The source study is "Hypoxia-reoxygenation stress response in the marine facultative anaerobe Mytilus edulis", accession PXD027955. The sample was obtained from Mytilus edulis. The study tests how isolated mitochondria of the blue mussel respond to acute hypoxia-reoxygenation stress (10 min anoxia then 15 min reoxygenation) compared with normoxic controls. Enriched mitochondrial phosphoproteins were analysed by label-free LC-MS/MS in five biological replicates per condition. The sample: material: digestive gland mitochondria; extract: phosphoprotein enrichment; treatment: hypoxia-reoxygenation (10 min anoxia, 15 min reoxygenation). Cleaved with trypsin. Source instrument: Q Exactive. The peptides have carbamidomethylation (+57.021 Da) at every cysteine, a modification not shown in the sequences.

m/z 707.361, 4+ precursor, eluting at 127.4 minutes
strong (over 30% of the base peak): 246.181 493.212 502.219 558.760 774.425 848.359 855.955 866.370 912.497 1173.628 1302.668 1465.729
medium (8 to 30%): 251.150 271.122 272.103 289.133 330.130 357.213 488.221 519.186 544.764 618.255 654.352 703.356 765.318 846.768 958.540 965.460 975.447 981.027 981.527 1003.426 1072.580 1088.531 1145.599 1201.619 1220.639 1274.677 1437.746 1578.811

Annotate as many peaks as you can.
y(14) 2+: 855.955
y(2): 246.181
b(7): 866.370
y(15) 2+: 912.497
b(8) 2+: 502.219
b(7)-H2O: 848.359
y(13) 2+: 774.425
b(8)-H2O 2+: 493.212
b(9) 2+: 558.760
y(21) 3+: 846.768
b(5): 618.255
y(16) 2+ isotope: 981.527
b(2)-H2O: 271.122
b(4): 519.186
internal HL: 251.150
b(2)-NH3: 272.103
y(16) 2+: 981.027
y(16) 3+: 654.352
internal DDV: 330.130
y(8): 965.460
b(6): 765.318
y(3)-H2O: 357.213
b(8): 1003.426
b(2): 289.133

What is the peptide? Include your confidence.
CKDDVFTHLYTLIVRPDNTYEVK
Confidence: high

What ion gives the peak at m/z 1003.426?
Identity of m/z 1003.426: b(8) - the first 8 residues (CKDDVFTH), charge 1+.